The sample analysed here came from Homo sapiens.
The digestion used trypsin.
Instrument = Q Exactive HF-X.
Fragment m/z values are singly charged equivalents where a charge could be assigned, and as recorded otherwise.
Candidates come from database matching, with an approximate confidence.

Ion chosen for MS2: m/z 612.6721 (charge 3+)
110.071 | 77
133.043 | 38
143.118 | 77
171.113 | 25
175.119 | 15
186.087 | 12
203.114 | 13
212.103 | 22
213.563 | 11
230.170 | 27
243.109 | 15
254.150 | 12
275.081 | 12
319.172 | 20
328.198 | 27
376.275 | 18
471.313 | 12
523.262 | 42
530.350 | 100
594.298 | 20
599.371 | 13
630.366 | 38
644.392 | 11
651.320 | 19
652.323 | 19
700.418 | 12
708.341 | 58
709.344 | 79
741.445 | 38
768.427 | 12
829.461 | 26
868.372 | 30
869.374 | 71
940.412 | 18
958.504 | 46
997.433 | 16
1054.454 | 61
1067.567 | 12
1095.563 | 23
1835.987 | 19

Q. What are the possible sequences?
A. [+229.1629]-AGIQTEEHPNPGK[+229.1629] [very high, 99%]

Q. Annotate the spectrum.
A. immonium H = 110.071, intact tag = 230.170, y1 = 376.275, b3 = 471.313, y3 = 530.350, b4 = 599.371, y4 = 644.392, b5 = 700.418, y5 = 741.445, b6 = 829.461, b7 = 958.504, a8 = 1067.567, b8 = 1095.563

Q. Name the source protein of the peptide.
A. E3 ubiquitin-protein ligase DTX3L (DTX3L, Q8TDB6), residues 641 to 653.